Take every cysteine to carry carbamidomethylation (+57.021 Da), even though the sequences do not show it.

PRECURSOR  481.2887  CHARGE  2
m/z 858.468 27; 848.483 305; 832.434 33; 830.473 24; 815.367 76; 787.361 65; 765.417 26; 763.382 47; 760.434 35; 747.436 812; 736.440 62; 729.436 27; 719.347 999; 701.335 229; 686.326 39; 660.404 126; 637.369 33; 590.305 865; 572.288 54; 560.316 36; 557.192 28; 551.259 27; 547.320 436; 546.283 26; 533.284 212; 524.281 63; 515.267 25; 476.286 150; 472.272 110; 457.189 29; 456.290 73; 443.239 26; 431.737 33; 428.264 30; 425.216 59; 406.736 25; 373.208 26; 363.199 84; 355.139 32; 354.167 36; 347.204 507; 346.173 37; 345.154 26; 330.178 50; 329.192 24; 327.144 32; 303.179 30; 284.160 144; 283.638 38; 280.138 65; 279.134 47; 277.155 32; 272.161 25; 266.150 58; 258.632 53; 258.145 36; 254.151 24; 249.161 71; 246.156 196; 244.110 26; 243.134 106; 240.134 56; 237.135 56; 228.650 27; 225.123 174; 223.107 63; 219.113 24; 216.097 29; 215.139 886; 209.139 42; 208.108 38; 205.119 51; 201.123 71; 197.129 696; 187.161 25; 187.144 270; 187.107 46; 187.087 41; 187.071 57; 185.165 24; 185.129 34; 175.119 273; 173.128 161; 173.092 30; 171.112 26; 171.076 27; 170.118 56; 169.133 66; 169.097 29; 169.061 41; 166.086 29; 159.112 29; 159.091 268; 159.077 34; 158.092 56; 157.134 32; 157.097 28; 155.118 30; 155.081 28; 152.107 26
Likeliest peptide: ITSIALSTR (0.99)
Modified residues: none
Calculated mass: 960.5604 Da
Matched intensity: 40%
Backbone bonds with an ion: 7 of 8
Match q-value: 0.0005
Precursor neutral mass: 960.563 Da
Order not shown by the fragments: S7-T8
What each peak is: 175.119 = y1 +R, 363.199 = y3 +ST, 476.286 = y4 +L, 547.320 = y5 +A, 660.404 = y6 +I, 747.436 = y7 +S, 848.483 = y8 +T, 215.139 = b2 +IT, 158.092 = y1-NH3, 346.173 = y3-NH3, 830.473 = y8-H2O, 197.129 = b2-H2O, 284.160 = b3-H2O, 187.144 = a2, 254.151 = internal SIA-H2O, 272.161 = internal SIA, 373.208 = internal TSIA
Probable second peptide in the scan: EIEGWTAR [z=2] - 243.134 = b2, 246.156 = y2, 347.204 = y3, 533.284 = y4, 590.305 = y5, 719.347 = y6, 787.361 = b7, 832.434 = y7

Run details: The sample material stems from Nicotiana benthamiana. Agroinfiltrated leaves; biotin-labelled proteins enriched on streptavidin beads, or GFP-fusions immunoprecipitated with anti-GFP nanobody beads; on-bead or S-trap trypsin digestion; C18 nanoLC, Q Exactive Plus positive mode, top-10 DDA. Conditions of this sample: material: leaf. For digestion, trypsin was used. Fragmentation | HCD.